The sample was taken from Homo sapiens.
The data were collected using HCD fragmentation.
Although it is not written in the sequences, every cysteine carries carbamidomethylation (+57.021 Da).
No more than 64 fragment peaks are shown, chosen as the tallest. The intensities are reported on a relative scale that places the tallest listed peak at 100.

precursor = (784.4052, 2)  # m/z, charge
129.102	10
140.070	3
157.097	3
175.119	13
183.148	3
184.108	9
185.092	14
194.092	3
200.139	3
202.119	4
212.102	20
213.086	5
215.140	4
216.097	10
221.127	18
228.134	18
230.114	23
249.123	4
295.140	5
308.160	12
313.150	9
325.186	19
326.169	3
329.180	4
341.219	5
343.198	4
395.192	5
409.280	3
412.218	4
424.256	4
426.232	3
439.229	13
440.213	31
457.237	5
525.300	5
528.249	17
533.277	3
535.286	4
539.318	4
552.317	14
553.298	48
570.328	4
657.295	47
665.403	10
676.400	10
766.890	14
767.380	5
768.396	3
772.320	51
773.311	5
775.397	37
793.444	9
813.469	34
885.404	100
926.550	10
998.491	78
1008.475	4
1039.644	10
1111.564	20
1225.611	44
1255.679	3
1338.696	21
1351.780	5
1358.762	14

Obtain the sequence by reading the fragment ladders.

Precursor (2+) at m/z 784.4052: neutral mass 1566.796 Da.

y ions in order from the C-terminus, measured from water plus a proton (19.018):
y1 175.119: +156.101 = R
y(n) 528.249: +353.130 = unidentified residues
y(n) 657.295: +129.046 = E
y(n) 772.320: +115.025 = D
y(n) 885.404: +113.084 = L/I
y(n) 998.491: +113.087 = L/I
y(n) 1111.564: +113.073 = L/I
y(n) 1225.611: +114.047 = N
y(n) 1338.696: +113.085 = L/I
Step from the last y ion to MH+: 229.11 = possibly Q + T

b ladder (N-terminus first), start = proton (1.007):
b2 230.114: +229.107 = possibly Q + T
b3 343.198: +113.084 = L/I
b4 457.237: +114.039 = N
b5 570.328: +113.091 = L/I

What the steps support is [229.107]LNLLLDE[353.130]R; they leave the rest open. Read L as L or I.

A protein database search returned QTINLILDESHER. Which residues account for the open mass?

- QT: calculated 229.106, observed 229.107
- SHE: calculated 353.134, observed 353.130
Calculated mass 1566.800 Da; observed 1566.796 Da.

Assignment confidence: 99%
Ion assignments: 175.119 [y1] | 200.139 [internal IN-CO] | 202.119 [a2] | 212.102 [b2-H2O] | 213.086 [b2-NH3] | 215.140 [internal TI] | 228.134 [internal IN] | 230.114 [b2] | 325.186 [b3-H2O] | 326.169 [b3-NH3] | 329.180 [internal TIN] | 341.219 [internal INL] | 343.198 [b3] | 439.229 [b4-H2O] | 440.213 [b4-NH3] | 457.237 [b4] | 528.249 [y4] | 552.317 [b5-H2O] | 553.298 [b5-NH3] | 570.328 [b5] | 657.295 [y5] | 665.403 [b6-H2O] | 772.320 [y6] | 775.397 [precursor-H2O^2] | 885.404 [y7] | 998.491 [y8] | 1111.564 [y9] | 1225.611 [y10] | 1338.696 [y11]